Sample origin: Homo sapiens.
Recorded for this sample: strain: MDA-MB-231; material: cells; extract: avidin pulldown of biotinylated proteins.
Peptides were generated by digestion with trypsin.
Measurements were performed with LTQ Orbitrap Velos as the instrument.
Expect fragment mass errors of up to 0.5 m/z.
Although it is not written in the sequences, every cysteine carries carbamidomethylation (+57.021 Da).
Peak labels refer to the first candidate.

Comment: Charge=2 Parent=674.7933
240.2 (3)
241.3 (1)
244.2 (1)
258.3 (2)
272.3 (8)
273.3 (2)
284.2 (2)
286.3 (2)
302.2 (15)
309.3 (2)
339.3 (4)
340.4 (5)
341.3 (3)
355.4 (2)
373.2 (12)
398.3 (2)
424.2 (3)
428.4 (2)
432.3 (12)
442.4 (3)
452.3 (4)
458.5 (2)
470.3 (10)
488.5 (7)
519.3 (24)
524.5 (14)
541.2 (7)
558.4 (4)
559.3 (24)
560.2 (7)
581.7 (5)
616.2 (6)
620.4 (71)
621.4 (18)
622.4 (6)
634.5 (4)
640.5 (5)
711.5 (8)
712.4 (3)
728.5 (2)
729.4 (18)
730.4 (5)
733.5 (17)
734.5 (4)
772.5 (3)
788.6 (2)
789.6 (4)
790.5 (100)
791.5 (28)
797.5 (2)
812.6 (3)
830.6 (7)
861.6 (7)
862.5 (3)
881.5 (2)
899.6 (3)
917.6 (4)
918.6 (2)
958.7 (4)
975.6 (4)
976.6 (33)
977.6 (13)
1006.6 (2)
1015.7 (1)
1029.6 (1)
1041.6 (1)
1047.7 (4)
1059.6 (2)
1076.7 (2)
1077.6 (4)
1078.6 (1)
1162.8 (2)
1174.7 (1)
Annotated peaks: 272.3 y2, 432.3 y3, 519.3 y4, 620.4 y5, 733.5 y6, 790.5 y7, 861.6 y8, 976.6 y9, 1047.7 y10, 524.5 y10^2+, 302.2 b3, 373.2 b4, 559.3 b6, 616.2 b7, 729.4 b8, 830.6 b9, 917.6 b10, 1077.6 b11, 772.5 y7-H2O, 284.2 b3-H2O, 470.3 b5-H2O, 541.2 b6-H2O, 711.5 b8-H2O, 812.6 b9-H2O, 1059.6 b11-H2O, 560.2 b6 iso1, 621.4 y5 iso1, 730.4 b8 iso1, 734.5 y6 iso1, 791.5 y7 iso1, 862.5 y8 iso1, 918.6 b10 iso1, 977.6 y9 iso1, 1078.6 b11 iso1
ID: DADAN[Deamidated]AGLTSCPR - 99%
Modifications: deamidation on N5 | Theoretical neutral mass: 1347.5725 Da | Backbone bonds with an ion: 9 of 12 | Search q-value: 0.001